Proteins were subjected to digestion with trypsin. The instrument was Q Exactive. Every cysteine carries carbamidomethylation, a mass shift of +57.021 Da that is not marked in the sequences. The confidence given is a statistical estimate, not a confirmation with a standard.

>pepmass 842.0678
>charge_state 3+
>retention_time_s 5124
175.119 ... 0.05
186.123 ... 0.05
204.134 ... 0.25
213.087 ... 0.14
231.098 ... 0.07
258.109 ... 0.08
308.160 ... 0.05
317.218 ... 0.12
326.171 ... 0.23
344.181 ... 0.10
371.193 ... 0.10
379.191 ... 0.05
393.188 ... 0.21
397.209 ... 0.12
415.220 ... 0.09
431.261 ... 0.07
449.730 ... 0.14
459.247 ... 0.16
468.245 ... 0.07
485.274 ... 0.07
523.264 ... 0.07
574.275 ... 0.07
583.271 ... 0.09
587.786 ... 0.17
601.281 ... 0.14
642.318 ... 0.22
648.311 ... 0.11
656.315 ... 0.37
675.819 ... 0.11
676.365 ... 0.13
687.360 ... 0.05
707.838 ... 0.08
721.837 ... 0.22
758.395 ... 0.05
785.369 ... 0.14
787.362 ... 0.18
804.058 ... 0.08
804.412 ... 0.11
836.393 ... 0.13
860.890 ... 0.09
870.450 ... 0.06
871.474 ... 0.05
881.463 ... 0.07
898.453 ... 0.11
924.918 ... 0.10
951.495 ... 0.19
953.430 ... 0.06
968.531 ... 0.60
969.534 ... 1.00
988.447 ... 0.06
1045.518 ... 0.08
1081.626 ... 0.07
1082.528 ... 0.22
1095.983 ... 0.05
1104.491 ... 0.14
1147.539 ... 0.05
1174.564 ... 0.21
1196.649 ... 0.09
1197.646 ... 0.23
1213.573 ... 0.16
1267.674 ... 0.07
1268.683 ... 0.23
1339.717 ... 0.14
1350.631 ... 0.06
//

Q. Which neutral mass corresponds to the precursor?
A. From (m/z − 1.00728) × 3 we get 2523.182 Da.

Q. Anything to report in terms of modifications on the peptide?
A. No, none.

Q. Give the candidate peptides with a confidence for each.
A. DRTGFAHLFEHMMFQGSTNLGK
Confidence: 99%

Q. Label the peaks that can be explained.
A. 186.123 -> y2-H2O, 204.134 -> y2, 317.218 -> y3, 393.188 -> b7^2, 431.261 -> y4, 449.730 -> b8^2, 523.264 -> b9^2, 587.786 -> b10^2, 648.311 -> b6, 656.315 -> b11^2, 675.819 -> y12^2, 676.365 -> y7, 721.837 -> b12^2, 785.369 -> b7, 787.362 -> b13^2, 836.393 -> prec-NH3^3, 860.890 -> b14^2, 898.453 -> b8, 924.918 -> b15^2, 951.495 -> y9, 953.430 -> b16^2, 1045.518 -> b9, 1082.528 -> y10, 1095.983 -> b19-NH3^2, 1104.491 -> b19^2, 1174.564 -> b10, 1213.573 -> y11, 1350.631 -> y12
Apparently also in the isolation window: ETLAADIPLAIDHFR/2 at m/z 841.45, with 175.119 -> y1, 231.098 -> b2, 344.181 -> b3, 415.220 -> b4, 459.247 -> y3, 574.275 -> y4, 601.281 -> b6, 687.360 -> y5, 758.395 -> y6, 871.474 -> y7, 968.531 -> y8, 1196.649 -> y10, 1267.674 -> y11